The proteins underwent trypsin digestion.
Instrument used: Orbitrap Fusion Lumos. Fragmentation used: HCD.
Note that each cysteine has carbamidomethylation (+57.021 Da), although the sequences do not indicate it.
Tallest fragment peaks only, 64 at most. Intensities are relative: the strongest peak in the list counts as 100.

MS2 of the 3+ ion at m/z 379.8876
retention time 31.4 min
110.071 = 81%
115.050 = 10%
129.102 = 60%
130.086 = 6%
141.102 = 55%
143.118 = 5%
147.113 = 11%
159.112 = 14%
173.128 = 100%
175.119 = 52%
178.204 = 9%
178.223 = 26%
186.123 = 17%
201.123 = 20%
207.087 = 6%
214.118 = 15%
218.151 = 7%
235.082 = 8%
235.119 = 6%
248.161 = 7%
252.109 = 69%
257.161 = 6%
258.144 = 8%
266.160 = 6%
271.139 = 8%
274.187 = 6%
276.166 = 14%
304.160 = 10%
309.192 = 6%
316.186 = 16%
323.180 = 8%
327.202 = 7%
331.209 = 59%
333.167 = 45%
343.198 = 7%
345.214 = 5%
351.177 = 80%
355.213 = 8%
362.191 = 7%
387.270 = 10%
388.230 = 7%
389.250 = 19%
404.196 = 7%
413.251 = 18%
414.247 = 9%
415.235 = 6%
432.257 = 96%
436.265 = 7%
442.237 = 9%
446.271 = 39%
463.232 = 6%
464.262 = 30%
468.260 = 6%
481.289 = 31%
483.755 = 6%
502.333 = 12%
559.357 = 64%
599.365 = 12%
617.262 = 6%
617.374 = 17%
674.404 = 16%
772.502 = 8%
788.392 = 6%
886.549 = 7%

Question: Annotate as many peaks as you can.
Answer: {"imm H": 110.071, "y1+": 175.119, "internal-NV-CO": 186.123, "internal-NV": 214.118, "b2-NH3+": 235.082, "b2+": 252.109, "y2-NH3+": 257.161, "internal-TGV": 258.144, "y2+": 274.187, "a3+": 323.180, "internal-NVI": 327.202, "y3+": 331.209, "b3-H2O+": 333.167, "b3+": 351.177, "y4-H2O+": 414.247, "y4-NH3+": 415.235, "y4+": 432.257, "a4+": 436.265, "b4+": 464.262, "y7+": 886.549}

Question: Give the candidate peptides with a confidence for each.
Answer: HNVIK[+114.0429]TGVR
Conf.: 99%

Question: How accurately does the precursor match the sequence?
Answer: The expected m/z is 379.8878, making the error -0.4 ppm.

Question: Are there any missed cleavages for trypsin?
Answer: Count: 0.

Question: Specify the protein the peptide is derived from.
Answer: 26S proteasome non-ATPase regulatory subunit 3 (PSMD3, O43242), residues 400 to 408.

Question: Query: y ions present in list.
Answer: y1, y2, y3, y4 and y7.